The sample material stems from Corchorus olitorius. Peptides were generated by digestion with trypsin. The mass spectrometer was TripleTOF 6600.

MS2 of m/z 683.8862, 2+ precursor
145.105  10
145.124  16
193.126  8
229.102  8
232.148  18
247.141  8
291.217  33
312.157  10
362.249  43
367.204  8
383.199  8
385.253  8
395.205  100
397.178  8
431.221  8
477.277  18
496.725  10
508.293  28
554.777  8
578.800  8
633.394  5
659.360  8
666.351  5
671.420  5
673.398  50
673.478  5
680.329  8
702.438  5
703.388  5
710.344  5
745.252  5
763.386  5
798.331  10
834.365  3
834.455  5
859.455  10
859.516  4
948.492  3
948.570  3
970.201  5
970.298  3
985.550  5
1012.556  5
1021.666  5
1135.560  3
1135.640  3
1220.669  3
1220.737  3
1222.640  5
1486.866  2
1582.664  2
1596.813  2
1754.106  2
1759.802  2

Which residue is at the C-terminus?
It is lysine (K).

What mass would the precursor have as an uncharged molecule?
1365.758 Da, from (m/z − 1.00728) × 2.

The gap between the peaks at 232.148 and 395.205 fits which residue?
The match is tyrosine (Y): gap 163.057, residue mass 163.063.

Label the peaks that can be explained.
395.205 b2+, 673.398 y5+, 362.249 y2+, 291.217 y1+, 508.293 b3+, 232.148 b1+, 477.277 y3+, 312.157 int(PVD), 859.455 y6+, 367.204 a2+, 383.199 int(PVDA), 1135.640 y8+

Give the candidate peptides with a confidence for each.
[iTRAQ4plex]-SYIWPVDAK[iTRAQ4plex] (99%)

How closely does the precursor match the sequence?
Taking 683.8841 as the calculated m/z, the error equals +3.1 ppm.